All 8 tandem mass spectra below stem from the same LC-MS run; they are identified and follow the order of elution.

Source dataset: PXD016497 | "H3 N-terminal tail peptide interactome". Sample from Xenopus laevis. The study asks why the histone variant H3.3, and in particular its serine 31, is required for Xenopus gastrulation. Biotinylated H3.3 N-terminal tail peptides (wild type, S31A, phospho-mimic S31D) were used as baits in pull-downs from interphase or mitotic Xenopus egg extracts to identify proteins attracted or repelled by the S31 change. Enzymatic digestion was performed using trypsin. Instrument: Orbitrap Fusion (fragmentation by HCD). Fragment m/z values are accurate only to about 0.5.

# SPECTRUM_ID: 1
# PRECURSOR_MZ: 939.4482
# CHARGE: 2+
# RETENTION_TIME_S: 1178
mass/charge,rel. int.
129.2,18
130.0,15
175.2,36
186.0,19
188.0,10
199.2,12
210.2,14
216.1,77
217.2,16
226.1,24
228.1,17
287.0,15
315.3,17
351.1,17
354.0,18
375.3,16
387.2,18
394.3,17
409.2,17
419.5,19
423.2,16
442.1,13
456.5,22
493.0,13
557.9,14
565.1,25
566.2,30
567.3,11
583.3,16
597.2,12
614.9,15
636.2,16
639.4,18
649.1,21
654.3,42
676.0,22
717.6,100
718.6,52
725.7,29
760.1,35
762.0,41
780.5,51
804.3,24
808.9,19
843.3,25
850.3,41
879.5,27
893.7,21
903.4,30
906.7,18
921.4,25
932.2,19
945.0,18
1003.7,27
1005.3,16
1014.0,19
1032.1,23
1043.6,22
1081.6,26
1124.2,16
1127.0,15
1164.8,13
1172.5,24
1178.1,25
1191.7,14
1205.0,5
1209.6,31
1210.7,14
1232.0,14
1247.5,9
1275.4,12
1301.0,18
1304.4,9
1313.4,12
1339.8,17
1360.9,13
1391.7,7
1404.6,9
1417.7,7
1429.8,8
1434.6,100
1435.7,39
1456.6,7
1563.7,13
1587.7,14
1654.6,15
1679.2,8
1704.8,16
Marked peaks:
565.1 → y5
636.2 → y6 +A
780.5 → y8 +SG
879.5 → y9 +V
1081.6 → y11 +SD
1209.6 → y13 +GA
1434.6 → y15 +PQ
717.6 → y15 2+
1563.7 → y16 +E
216.1 → b2 +SQ
315.3 → b3 +V
1313.4 → b14
129.2 → y1-H2O
1417.7 → y15-NH3
199.2 → b2-NH3
188.0 → a2
1210.7 → y13 M+1
1435.7 → y15 M+1
Call: SQVEPQGASDVSGAPSAYK (prob. 99%)
Cleavages seen: 9 of 18; Species: Xenopus laevis

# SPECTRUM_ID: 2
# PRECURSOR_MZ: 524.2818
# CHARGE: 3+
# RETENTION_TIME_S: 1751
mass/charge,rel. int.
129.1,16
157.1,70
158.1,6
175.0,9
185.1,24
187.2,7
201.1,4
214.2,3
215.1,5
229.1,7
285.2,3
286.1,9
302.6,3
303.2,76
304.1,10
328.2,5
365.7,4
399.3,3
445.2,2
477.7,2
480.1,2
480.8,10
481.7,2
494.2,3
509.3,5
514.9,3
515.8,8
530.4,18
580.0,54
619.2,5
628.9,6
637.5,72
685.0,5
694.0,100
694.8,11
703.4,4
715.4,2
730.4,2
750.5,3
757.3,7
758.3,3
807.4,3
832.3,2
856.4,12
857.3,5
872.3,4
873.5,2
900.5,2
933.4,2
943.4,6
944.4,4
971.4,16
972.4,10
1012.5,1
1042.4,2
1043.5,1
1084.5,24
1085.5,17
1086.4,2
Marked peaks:
175.0 → y1 +R
303.2 → y2 +Q
619.2 → y5 +SND
445.2 → y7 2+ +NR
480.8 → y8 2+ +A
530.4 → y9 2+ +V
580.0 → y10 2+ +V
637.5 → y11 2+ +D
694.0 → y12 2+ +I
750.5 → y13 2+ +I
185.1 → b2 +AI
285.2 → y2-H2O
286.1 → y2-NH3
757.3 → y6-H2O
494.2 → b5-H2O
157.1 → a2 or y1-H2O
758.3 → y6-H2O M+1
Call: AIIDVVANRSNDQR (prob. 99%)
Cleavages seen: 10 of 13; Species: Xenopus laevis

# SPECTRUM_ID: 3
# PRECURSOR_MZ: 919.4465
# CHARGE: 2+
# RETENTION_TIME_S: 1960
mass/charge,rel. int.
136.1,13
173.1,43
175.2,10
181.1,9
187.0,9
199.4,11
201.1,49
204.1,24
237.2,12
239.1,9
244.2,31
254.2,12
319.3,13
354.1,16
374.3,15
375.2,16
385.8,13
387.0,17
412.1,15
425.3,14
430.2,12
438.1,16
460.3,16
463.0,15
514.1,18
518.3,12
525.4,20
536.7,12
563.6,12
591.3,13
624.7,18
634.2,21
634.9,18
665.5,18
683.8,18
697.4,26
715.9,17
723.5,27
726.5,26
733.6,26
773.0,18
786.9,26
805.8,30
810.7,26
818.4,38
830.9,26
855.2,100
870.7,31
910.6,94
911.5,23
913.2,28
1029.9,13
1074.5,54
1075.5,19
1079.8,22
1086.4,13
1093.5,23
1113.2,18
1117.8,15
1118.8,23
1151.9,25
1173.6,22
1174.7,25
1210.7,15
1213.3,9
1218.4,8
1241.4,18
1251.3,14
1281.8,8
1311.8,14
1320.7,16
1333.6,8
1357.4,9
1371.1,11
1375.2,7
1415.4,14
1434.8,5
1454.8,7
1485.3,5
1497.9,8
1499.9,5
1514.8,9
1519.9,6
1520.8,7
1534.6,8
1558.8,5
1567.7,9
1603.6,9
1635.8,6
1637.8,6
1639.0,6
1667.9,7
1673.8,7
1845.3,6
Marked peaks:
204.1 → y2 +GK
319.3 → y3 +D
1074.5 → y9
1173.6 → y10 +V
1320.7 → y11 +F
726.5 → y12 2+ +M
1637.8 → y14 +AD
201.1 → b2 +SI
387.0 → b4 +AD
518.3 → b5 +M
665.5 → b6 +F
1519.9 → b13
430.2 → y4-NH3
1434.8 → y12-NH3
254.2 → b3-H2O
1673.8 → b15-H2O
173.1 → a2
244.2 → a3
910.6 → precursor-H2O 2+
1075.5 → y9 M+1
1520.8 → b13 M+1
1639.0 → y14 M+1
Call: SIADMFVNQDRNKDGK (prob. 90%)
Cleavages seen: 7 of 15

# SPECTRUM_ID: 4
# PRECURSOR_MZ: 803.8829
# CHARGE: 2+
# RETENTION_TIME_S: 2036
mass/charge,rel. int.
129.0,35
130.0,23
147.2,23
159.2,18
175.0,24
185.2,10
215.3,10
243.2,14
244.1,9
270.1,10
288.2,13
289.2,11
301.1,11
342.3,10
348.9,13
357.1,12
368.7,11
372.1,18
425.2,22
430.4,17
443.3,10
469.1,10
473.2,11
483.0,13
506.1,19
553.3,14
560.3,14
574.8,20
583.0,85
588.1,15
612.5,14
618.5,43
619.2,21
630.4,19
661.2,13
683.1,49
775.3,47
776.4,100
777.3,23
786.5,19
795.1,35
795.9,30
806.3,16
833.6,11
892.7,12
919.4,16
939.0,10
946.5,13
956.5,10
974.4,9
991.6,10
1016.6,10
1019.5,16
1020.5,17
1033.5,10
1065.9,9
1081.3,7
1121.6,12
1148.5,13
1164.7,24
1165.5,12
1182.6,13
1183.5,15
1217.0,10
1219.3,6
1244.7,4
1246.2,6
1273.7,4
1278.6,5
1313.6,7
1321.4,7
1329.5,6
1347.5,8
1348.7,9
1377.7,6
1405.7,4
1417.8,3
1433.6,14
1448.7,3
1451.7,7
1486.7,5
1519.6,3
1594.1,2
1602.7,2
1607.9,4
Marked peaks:
147.2 → y1 +K
1019.5 → y9
1182.6 → y10 +Y
1448.7 → y12 +EH
1519.6 → y13 +A
159.2 → b2 +SA
288.2 → b3 +E
425.2 → b4 +H
588.1 → b5 +Y
919.4 → b8 +TET
1347.5 → b12
129.0 → y1-H2O
243.2 → y2-NH3
1164.7 → y10-H2O
583.0 → y10-H2O 2+
270.1 → b3-H2O
1329.5 → b12-H2O
560.3 → a5
661.2 → a6
795.1 → precursor-H2O 2+
1165.5 → y10-H2O M+1
Call: SAEHYTETALDEIK (prob. 99%)
Cleavages seen: 8 of 13

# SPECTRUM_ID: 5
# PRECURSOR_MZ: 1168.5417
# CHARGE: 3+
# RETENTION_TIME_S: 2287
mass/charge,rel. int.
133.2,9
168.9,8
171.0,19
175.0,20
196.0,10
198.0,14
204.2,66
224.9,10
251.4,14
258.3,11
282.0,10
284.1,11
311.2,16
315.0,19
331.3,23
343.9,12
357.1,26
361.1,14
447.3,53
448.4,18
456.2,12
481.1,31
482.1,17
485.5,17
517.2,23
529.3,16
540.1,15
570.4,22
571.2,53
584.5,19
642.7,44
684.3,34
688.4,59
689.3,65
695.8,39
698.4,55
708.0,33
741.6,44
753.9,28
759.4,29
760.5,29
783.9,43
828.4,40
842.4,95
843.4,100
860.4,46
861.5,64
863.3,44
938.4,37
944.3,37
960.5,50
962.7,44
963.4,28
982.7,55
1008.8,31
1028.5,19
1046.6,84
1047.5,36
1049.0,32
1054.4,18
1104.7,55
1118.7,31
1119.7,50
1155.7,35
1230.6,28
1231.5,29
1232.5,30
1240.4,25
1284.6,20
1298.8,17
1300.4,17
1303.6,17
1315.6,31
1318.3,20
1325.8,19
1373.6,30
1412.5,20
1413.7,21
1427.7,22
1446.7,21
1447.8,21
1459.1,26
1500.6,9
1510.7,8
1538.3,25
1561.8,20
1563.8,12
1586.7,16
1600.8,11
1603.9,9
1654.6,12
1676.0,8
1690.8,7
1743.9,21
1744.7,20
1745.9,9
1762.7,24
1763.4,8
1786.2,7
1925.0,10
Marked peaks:
204.2 → y2 +GK
447.3 → y4 +DQ
688.4 → y6 +IQ
759.4 → y7 +A
860.4 → y8 +T
1046.6 → y10 +SV
1231.5 → y12 +NA
1446.7 → y15 +GSA
1561.8 → y16 +D
1690.8 → y17 +E
571.2 → b6
684.3 → b7 +L
842.4 → b9 +GT
1155.7 → b12 +PSE
642.7 → b13 2+ +Q
1600.8 → b16 +EST
1586.7 → b33 2+
1028.5 → y10-H2O
1284.6 → y13-H2O
1230.6 → y25-H2O 2+
1049.0 → b22-H2O 2+
963.4 → b20-NH3 2+ or b20-H2O 2+
448.4 → y4 M+1
1047.5 → y10 M+1
1447.8 → y15 M+1
Call: EGGGRNLGTPSEQESTAAAEDGSANASVTAIQDQGK (prob. 99%)
Cleavages seen: 17 of 35

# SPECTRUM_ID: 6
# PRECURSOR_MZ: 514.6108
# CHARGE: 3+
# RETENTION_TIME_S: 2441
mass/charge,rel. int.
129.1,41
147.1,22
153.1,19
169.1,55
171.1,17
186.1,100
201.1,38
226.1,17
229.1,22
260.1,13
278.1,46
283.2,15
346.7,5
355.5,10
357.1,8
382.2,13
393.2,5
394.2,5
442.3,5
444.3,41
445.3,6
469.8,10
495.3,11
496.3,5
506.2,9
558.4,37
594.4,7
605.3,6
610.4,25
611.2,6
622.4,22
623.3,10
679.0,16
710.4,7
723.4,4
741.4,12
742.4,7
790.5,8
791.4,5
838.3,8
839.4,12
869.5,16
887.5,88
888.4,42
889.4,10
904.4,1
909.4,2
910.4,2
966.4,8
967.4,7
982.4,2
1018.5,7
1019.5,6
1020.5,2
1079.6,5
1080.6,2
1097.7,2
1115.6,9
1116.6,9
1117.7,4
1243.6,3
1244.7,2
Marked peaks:
147.1 → y1 +K
278.1 → y2 +M
393.2 → y3 +D
506.2 → y4 +I
605.3 → y5 +V
790.5 → y7 +GK
887.5 → y8 +P
444.3 → y8 2+
1115.6 → y10 +PM
558.4 → y10 2+
1243.6 → y12 +GA
622.4 → y12 2+
679.0 → y13 2+ +I
186.1 → b2 +GQ
129.1 → y1-H2O
260.1 → y2-H2O
869.5 → y8-H2O
169.1 → b2-NH3
888.4 → y8 M+1
1244.7 → y12 M+1
Call: GQIGAPMPGKVIDMK (prob. 99%)
Cleavages seen: 10 of 14; Species: Xenopus laevis

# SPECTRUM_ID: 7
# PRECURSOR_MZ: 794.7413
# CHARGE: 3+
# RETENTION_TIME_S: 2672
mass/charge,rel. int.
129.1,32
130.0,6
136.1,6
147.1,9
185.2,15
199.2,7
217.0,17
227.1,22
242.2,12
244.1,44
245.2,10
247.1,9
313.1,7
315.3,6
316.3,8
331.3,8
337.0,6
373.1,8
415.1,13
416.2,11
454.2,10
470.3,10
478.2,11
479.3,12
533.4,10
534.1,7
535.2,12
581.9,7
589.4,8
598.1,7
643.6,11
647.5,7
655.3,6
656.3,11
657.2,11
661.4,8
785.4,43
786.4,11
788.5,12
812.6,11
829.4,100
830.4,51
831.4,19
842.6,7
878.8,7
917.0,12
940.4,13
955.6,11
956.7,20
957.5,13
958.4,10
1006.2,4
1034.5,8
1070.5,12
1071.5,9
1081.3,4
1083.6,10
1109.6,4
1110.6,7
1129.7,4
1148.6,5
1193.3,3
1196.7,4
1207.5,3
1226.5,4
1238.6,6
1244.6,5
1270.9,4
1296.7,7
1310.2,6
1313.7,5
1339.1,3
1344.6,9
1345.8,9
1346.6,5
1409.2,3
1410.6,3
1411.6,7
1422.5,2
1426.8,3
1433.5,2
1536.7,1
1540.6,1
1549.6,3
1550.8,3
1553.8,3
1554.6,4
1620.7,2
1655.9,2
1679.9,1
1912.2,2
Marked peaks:
533.4 → y5
661.4 → y6 +Q
331.3 → y6 2+
829.4 → y8 +PA
415.1 → y8 2+
479.3 → y9 2+ +Q
1070.5 → y10 +L
1226.5 → y12 +GV
1313.7 → y13 +S
1410.6 → y14 +P
1083.6 → y22 2+
217.0 → b2 +SE
316.3 → b3 +V
373.1 → b4 +G
535.2 → b11 2+
1553.8 → b16
940.4 → y9-NH3
1296.7 → y13-NH3
454.2 → b5-H2O
657.2 → y13 2+ or b14 2+
830.4 → y8 M+1
1071.5 → y10 M+1
Call: SEVGVGGEKEPSGVLQPAQGMVAR (prob. 99%)
Cleavages seen: 11 of 23; Species: Xenopus laevis

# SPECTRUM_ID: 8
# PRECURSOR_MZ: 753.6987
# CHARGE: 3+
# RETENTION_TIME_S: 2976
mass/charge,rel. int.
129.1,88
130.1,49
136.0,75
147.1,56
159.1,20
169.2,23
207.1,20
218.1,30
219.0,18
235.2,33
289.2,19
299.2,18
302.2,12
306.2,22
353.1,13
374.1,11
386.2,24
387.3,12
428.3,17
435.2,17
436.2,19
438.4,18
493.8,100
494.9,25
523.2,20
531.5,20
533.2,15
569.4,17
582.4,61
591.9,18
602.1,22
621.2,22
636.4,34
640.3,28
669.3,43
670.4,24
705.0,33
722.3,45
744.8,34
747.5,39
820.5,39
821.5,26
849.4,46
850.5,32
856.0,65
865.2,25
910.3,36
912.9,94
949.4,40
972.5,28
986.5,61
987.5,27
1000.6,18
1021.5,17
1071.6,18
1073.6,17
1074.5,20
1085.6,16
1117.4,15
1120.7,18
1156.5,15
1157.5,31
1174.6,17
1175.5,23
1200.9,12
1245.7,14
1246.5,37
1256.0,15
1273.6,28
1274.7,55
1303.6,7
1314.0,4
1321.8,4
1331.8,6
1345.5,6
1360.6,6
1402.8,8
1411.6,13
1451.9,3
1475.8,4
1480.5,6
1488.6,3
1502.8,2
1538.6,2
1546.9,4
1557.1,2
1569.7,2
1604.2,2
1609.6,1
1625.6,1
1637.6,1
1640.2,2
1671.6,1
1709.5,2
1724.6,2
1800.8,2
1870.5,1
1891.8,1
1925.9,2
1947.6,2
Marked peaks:
147.1 → y1 +K
218.1 → y2 +A
289.2 → y3 +A
436.2 → y4 +F
849.4 → y9
986.5 → y10 +H
493.8 → y10 2+
1085.6 → y11 +V
949.4 → y17 2+
374.1 → b6 2+
910.3 → b7 +Y
1174.6 → b9 +YT
1273.6 → b10 +V
820.5 → b14 2+
856.0 → b15 2+ +A
912.9 → b16 2+ +L
1021.5 → b18 2+ +FA
705.0 → b19 3+ +A
129.1 → y1-H2O
1331.8 → y13-H2O
1071.6 → y19-H2O 2+
1156.5 → b9-H2O
136.0 → Y immonium
850.5 → y9 M+1
987.5 → y10 M+1
Call: VFDRNDYYTVHGGDALFAAK (prob. 99%)
Cleavages seen: 12 of 19